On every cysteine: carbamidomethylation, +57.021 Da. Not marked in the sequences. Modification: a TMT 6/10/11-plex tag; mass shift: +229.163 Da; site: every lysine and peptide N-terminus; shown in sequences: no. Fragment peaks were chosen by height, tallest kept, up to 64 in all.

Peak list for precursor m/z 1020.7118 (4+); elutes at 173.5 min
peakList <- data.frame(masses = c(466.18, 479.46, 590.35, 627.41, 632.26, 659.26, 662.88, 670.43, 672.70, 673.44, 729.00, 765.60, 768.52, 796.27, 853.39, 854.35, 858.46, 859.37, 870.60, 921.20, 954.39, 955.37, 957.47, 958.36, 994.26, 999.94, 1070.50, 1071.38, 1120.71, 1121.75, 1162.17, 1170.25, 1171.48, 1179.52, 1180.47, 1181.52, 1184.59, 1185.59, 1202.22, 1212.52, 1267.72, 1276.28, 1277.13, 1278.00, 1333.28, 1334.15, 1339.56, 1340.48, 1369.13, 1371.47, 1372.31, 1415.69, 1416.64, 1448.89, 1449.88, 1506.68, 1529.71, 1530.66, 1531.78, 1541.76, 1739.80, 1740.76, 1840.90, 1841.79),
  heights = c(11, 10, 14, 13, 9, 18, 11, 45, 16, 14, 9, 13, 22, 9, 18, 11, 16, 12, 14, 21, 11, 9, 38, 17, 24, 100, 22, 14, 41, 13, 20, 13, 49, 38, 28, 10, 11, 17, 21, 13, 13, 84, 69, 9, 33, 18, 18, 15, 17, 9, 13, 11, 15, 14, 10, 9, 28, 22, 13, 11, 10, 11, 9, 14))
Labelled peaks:
y4: 466.18
y8: 796.27
y9 +G: 853.39
y10 +T: 954.39
y12 +PQ: 1179.52
y12²⁺: 590.35
y13 +C: 1339.56
y13²⁺: 670.43
y15²⁺ +PV: 768.52
y21²⁺: 1120.71
y22²⁺ +T: 1171.48
y24²⁺ +PI: 1276.28
y25²⁺ +N: 1333.28
y27²⁺ +CA: 1448.89
b3 +IEC: 632.26
b5 +PE: 858.46
b6 +V: 957.47
b7 +L: 1070.50
b8 +N: 1184.59
b10 +CA: 1415.69
b11 +N: 1529.71
b13 +PI: 1739.80
b13²⁺: 870.60
b14 +T: 1840.90
b22²⁺: 1371.47
y9+i: 854.35
b5+i: 859.37
b6+i: 958.36
b7+i: 1071.38
y12+i: 1180.47
y13+i: 1340.48
b11+i: 1530.66
b13+i: 1740.76
Assignment: IECPEVLNCANPITPTGECCPVCPQTGGGDTSFGR (firm)
Modified residues: only the fixed ones
Calculated monoisotopic mass: 4078.8154 Da
Matched intensity: 55%
Backbone bonds with an ion: 16 of 34
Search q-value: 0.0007
Protein's organism: Mus musculus
Measured neutral mass: 4078.818 Da
Order taken from the database: I1-C3, P4-E5, C9-A10, P12-I13, P15-C20, P21-V22, P24-Q25, G28-T31, S32-R35

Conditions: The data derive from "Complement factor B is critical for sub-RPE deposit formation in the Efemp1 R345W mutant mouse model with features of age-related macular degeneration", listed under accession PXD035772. The sample comes from Mus musculus. Cleaved with trypsin. The fragmentation method was CID, and the measurements were made on Orbitrap Fusion Lumos. MS2 resolution: low (0.5 m/z tolerance).